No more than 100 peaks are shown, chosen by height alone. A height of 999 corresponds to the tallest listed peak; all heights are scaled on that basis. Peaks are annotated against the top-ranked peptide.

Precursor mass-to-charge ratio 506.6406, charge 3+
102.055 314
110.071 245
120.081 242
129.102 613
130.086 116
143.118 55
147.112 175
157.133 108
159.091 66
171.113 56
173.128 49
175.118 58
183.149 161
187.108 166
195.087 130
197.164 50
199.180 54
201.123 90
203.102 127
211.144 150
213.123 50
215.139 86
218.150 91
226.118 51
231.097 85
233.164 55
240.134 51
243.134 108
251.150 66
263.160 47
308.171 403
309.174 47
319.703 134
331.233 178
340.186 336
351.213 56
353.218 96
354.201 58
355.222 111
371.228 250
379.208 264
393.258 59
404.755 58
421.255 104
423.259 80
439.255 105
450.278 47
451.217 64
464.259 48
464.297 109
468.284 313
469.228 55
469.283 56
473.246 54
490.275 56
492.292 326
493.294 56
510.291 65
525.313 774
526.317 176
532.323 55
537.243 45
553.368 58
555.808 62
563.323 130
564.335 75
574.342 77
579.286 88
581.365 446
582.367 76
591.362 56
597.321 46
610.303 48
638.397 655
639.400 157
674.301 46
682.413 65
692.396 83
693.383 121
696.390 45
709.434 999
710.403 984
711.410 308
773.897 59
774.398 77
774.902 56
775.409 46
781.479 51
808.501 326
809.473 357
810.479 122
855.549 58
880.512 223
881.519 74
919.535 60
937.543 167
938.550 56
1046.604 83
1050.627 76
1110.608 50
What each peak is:
m/z 147.11: y_1
m/z 218.15: y_2
m/z 331.23: y_3
m/z 525.31: y_5
m/z 263.16: y_5++
m/z 638.40: y_6
m/z 319.70: y_6++
m/z 709.43: y_7
m/z 355.22: y_7++
m/z 808.50: y_8
m/z 404.76: y_8++
m/z 937.54: y_9
m/z 574.34: y_11++
m/z 371.23: b_3
m/z 468.28: b_4
m/z 581.37: b_5
m/z 710.40: b_6
m/z 809.47: b_7
m/z 880.51: b_8
m/z 1050.63: b_10
m/z 129.10: y_1-H2O
m/z 130.09: y_1-NH3
m/z 201.12: y_2-NH3
m/z 450.28: y_4-H2O
m/z 919.54: y_9-H2O
m/z 353.22: b_3-H2O
m/z 354.20: b_3-NH3
m/z 564.34: b_5-NH3
m/z 692.40: b_6-H2O
m/z 693.38: b_6-NH3
m/z 553.37: a_5
m/z 682.41: a_6
m/z 781.48: a_7
m/z 143.12: int(VA-CO)
m/z 171.11: int(VA)
m/z 183.15: int(PL-CO)
m/z 195.09: int(GH)
m/z 211.14: int(PL)
m/z 215.14: int(IE-CO)
m/z 243.13: int(IE)
m/z 251.15: int(HL)
m/z 308.17: int(LGH)
m/z 340.19: int(IEP)
m/z 379.21: int(ALGH)
m/z 421.26: int(LGHL)
m/z 439.26: int(PLEV)
m/z 469.23: int(EPLE)
m/z 510.29: int(PLEVA)
m/z 102.06: immonium E
m/z 110.07: immonium H
m/z 309.17: int(LGH) isotope
m/z 469.28: b_4 isotope
m/z 526.32: y_5 isotope
m/z 582.37: b_5 isotope
m/z 639.40: y_6 isotope
m/z 711.41: b_6 isotope
m/z 810.48: b_7 isotope
m/z 881.52: b_8 isotope
m/z 938.55: y_9 isotope
Hits:
1) KIEPLEVALGHLAK, secure
PTMs: none
Precursor mass error: +1.5 ppm
Share of listed intensity explained: 79%
Backbone bonds with an ion: 11 of 13
Source protein: Titin (TTN, Q8WZ42)
Species: Homo sapiens
Precursor neutral mass: 1516.900 Da
Order taken from the database: K1-E3

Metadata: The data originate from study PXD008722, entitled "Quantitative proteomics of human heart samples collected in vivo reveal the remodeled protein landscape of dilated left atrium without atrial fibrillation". Sample species: Homo sapiens. The sample: material: right atrium biopsy; clinical group: mitral valve regurgitation; fraction: 5. The proteins underwent trypsin digestion. The measurements used Q Exactive as the mass spectrometer and HCD for fragmentation.